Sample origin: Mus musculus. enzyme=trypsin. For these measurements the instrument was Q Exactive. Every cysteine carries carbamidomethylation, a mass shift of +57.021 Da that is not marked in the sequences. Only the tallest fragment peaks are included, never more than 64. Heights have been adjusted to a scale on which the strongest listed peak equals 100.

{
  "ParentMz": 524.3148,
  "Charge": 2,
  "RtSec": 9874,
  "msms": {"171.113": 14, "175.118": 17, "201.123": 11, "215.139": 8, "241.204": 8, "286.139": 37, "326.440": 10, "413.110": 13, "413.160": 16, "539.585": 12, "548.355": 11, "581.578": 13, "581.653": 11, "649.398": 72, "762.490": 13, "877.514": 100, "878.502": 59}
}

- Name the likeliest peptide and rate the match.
  1. AVDITLLFR - confident

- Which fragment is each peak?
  [(175.118, "y(1)"), (548.355, "y(4)"), (649.398, "y(5)"), (762.490, "y(6)"), (877.514, "y(7)"), (171.113, "b(2)"), (286.139, "b(3)"), (215.139, "int. IT")]

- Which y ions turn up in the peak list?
  y1, y4, y5, y6 and y7.

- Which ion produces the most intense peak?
  It is y(7) at m/z 877.514: the last 7 residues (DITLLFR), charge 1+.